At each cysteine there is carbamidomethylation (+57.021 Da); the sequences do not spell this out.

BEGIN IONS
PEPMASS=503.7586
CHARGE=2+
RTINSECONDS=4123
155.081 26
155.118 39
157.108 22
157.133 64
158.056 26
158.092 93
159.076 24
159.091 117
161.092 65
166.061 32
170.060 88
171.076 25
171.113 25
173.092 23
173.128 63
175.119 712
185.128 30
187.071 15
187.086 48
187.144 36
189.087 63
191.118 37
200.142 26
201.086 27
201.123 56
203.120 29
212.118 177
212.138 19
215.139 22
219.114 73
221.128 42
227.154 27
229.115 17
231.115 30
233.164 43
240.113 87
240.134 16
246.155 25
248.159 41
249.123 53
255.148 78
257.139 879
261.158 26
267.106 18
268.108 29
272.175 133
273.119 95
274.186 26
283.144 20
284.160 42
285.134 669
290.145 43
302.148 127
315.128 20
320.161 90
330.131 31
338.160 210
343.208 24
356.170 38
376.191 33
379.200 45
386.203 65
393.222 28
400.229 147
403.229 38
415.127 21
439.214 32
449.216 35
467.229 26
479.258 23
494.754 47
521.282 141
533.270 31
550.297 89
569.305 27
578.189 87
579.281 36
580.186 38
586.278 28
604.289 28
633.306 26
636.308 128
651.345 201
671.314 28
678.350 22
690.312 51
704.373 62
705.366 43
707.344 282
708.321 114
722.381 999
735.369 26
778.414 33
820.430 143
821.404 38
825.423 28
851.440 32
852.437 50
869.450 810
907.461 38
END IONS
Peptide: HFATFIDR
Confidence: confident
Bond coverage: 7 of 7; Source protein: Phosphoadenosine phosphosulfate reductase (SPO2652, Q5LQ44); Order taken from the database: none
Identified fragments: 155.081: internal AT-H2O; 157.108: y1-H2O; 158.092: y1-NH3; 173.092: internal AT; 175.119: y1; 191.118: internal FA-CO; 219.114: internal FA; 221.128: internal TF-CO; 229.115: b4^2; 231.115: internal TF-H2O; 233.164: internal FI-CO; 249.123: internal TF; 257.139: a2; 261.158: internal FI; 273.119: y2-NH3; 285.134: b2; 290.145: y2; 302.148: internal FAT-H2O; 320.161: internal FAT; 338.160: b3-H2O; 356.170: b3; 386.203: y3-NH3; 403.229: y3; 467.229: internal FATF; 494.754: precursor-H2O^2; 533.270: y4-NH3; 550.297: y4; 586.278: b5-H2O; 604.289: b5; 651.345: y5; 704.373: y6-H2O; 722.381: y6; 851.440: y7-H2O; 869.450: y7

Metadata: Species listed for the study: Alteromonas macleodii and Ruegeria pomeroyi DSS-3. Digestion enzyme: trypsin. Measurements were performed with Orbitrap Fusion as the instrument.